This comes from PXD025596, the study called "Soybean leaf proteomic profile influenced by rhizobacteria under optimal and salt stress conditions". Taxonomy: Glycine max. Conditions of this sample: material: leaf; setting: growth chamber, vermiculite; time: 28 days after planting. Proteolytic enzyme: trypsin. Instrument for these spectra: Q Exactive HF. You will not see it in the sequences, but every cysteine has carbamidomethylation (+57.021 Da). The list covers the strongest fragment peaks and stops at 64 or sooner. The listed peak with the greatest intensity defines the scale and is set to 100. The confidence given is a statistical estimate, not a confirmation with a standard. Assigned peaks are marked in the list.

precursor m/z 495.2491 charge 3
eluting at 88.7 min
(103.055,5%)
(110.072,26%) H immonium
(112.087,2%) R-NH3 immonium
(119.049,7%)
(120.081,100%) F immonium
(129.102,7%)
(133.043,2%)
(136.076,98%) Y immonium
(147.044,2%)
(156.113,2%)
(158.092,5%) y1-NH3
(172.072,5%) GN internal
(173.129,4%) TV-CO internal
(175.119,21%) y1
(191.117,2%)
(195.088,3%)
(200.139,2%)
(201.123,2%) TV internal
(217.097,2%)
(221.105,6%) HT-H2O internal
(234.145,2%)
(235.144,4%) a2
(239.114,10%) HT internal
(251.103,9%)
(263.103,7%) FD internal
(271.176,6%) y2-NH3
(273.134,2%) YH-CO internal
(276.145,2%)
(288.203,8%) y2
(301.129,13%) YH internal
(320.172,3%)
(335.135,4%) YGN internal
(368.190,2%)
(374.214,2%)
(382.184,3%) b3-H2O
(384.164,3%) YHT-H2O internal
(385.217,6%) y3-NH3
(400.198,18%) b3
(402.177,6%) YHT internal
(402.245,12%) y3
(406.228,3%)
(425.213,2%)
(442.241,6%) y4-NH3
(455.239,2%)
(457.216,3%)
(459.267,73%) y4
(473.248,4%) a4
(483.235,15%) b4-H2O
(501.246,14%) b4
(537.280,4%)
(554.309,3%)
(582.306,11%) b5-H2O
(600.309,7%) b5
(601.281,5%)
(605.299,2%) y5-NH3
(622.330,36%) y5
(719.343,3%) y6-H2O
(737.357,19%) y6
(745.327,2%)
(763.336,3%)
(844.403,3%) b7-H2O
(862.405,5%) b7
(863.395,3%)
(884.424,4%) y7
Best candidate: VYHTVFDYGNLR (0.99)
Mods: none
Formula: C69H98N18O19
Calculated mass: 1482.7256 Da
Mass error: -0.1 ppm
Intensity explained: 87%
Stretches of unproven order: V1-H3